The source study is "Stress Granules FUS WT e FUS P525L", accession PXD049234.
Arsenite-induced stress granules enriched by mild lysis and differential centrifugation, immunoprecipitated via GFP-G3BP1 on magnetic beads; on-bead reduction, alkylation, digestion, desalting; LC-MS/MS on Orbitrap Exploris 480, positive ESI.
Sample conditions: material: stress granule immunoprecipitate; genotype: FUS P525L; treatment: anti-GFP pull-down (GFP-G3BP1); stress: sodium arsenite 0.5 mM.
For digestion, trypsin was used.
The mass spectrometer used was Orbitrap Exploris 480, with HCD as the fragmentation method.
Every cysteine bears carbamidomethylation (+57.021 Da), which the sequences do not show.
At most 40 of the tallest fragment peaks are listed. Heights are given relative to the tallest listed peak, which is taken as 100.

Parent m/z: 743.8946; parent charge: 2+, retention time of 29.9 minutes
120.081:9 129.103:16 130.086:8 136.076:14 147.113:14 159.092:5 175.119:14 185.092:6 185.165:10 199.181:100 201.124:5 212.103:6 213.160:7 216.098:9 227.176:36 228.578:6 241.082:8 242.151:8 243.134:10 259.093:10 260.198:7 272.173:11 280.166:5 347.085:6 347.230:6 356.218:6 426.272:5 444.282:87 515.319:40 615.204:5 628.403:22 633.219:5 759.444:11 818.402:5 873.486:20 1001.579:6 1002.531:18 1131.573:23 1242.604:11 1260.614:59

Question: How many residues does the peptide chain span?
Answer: It has 13 residues.

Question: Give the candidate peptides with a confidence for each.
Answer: LIEEENMLAPSLK
How sure: very high, 99%

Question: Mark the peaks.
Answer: {"147.113": "y1", "260.198": "y2", "347.230": "y3", "444.282": "y4", "515.319": "y5", "628.403": "y6", "759.444": "y7", "873.486": "y8", "1002.531": "y9", "1131.573": "y10", "1260.614": "y11", "227.176": "b2", "356.218": "b3", "129.103": "y1-H2O", "130.086": "y1-NH3", "426.272": "y4-H2O", "1242.604": "y11-H2O", "199.181": "a2", "185.092": "int. PS", "201.124": "int. SL", "241.082": "int. EE-H2O", "243.134": "int. IE", "259.093": "int. EE"}

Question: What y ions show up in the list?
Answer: y1, y2, y3, y4, y5, y6, y7, y8, y9, y10 and y11.